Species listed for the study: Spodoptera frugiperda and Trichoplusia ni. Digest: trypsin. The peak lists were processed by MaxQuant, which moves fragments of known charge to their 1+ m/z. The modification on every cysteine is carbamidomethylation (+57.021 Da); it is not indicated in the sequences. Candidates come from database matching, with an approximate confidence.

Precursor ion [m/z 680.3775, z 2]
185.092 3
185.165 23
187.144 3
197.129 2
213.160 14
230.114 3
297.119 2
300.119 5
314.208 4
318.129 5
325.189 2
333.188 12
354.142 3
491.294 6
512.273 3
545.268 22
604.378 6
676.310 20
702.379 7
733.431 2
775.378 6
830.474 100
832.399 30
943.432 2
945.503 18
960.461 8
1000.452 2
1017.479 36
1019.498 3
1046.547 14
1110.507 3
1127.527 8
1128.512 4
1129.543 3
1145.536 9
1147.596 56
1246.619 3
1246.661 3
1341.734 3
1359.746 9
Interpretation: LVTTDPEISTRK
Est. probability: 0.99
Chemical formula: C58H102N16O21
Calculated monoisotopic mass: 1358.7405 Da
Precursor mass error: -0.1 ppm
Explained intensity: 57%
Bond coverage: 7 of 11
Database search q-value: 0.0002
Measured neutral mass: 1358.740 Da
Order taken from the database: P6-E7, S9-K12
Annotated peaks:
* 185.165 = a2
* 213.160 = b2
* 300.119 = int(TTD-H2O)
* 314.208 = b3
* 318.129 = int(TTD)
* 491.294 = y4
* 512.273 = b5-H2O
* 604.378 = y5
* 830.474 = y7
* 945.503 = y8
* 1046.547 = y9
* 1147.596 = y10
* 1246.661 = y11
* 1359.746 = prec